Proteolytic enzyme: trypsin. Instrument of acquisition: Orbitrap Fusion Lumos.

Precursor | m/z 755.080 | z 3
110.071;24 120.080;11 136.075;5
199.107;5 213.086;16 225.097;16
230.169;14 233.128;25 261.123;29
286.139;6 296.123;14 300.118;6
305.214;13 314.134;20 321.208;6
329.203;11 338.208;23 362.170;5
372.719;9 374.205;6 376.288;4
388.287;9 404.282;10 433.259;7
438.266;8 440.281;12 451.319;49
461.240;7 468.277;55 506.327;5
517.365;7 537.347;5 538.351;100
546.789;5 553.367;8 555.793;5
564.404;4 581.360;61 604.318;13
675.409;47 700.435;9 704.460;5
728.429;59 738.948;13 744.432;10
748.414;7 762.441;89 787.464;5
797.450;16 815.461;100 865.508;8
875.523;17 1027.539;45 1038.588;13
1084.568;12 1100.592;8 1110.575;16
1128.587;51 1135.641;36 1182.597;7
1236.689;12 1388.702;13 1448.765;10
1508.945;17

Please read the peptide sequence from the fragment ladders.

The precursor sits at m/z 755.080 with charge 3+, so the neutral mass is 2262.218 Da.

y ions in order from the C-terminus, measured from water plus a proton (19.018):
y1 451.319: +432.301 = K(+304.21)
y2 538.351: +87.032 = S
y3 675.409: +137.058 = H
y4 762.441: +87.032 = S
y5 875.523: +113.082 = L/I
y6 1038.588: +163.065 = Y
y7 1135.641: +97.053 = P
y8 1236.689: +101.048 = T
y10 1448.765: +212.076 = a gap that could be D + P
Mass difference, last y ion to MH+: 814.46 = unidentified residues

With a proton (1.007) as the starting point, the b ladder from the N-terminus reads:
b1 468.277: +467.270 = Y with the terminal +304.21
b2 581.360: +113.083 = L/I
b3 728.429: +147.069 = F
b4 815.461: +87.032 = S
b6 1027.539: +212.078 = a gap that could be D + P
b7 1128.587: +101.048 = T
b9 1388.702: +260.115 = a gap that could be L/I + M(+15.99), or P + Y

Putting the steps together: [+304.2071]-YLFS(212.078 Da)TPYLSHSK[+304.2071]. This is not a full sequence. L = Leu or Ile.

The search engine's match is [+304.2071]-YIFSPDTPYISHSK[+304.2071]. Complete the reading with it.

Gap 212.078 -> PD (212.080)
Peptide mass: 2262.218 Da (calculated).

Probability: 99%
Fragment matches: imm. H = 110.071, imm. F = 120.080, imm. Y = 136.075, TP internal = 199.107, PD internal = 213.086, SH internal = 225.097, PY-CO internal = 233.128, PY internal = 261.123, PDT-H2O internal = 296.123, SPD internal = 300.118, whole tag = 305.214, PDT internal = 314.134, y3-H2O++ = 329.203, y3++ = 338.208, TPY internal = 362.170, y4-H2O++ = 372.719, PYI internal = 374.205, y5++ = 438.266, a1 = 440.281, y1 = 451.319, PYIS internal = 461.240, b1 = 468.277, y2 = 538.351, a2 = 553.367, b2 = 581.360, y3 = 675.409, a3 = 700.435, b3 = 728.429, y4-H2O = 744.432, y4 = 762.441, a4 = 787.464, b4-H2O = 797.450, b4 = 815.461, y5 = 875.523, b6 = 1027.539, y6 = 1038.588, a7 = 1100.592, b7-H2O = 1110.575, b7 = 1128.587, y7 = 1135.641, y8 = 1236.689, b9 = 1388.702, y10 = 1448.765